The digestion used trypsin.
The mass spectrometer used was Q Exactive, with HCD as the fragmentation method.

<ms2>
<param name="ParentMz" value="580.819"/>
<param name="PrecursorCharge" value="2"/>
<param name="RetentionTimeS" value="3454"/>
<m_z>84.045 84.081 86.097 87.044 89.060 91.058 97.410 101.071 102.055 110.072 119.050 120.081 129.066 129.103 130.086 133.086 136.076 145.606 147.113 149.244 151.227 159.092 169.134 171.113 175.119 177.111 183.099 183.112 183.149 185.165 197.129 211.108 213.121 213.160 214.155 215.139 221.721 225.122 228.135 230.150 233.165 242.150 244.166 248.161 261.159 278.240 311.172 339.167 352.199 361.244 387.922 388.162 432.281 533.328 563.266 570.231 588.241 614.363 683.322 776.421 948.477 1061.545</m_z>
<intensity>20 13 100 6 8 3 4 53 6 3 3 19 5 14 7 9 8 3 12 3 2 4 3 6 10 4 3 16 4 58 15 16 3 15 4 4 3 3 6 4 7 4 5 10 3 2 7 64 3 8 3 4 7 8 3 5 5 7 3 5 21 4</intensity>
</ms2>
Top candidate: VLGDGWTAITK
Conf.: 0.99
Other candidates: n/a
Calculated monoisotopic mass: 1159.6237 Da | Cleavages seen: 7 of 10 | Order taken from the database: V1-L2, G3-D4, G5-W6
Peak annotations: 86.097 [L/I immonium]; 185.165 [a2]; 948.477 [y9]; 213.160 [b2]; 129.103 [y1-H2O]; 84.081 [K-NH3 immonium]; 147.113 [y1]; 248.161 [y2]; 533.328 [y5]; 361.244 [y3]; 130.086 [y1-NH3]; 432.281 [y4]; 776.421 [y7]; 159.092 [W immonium]; 230.150 [y2-H2O]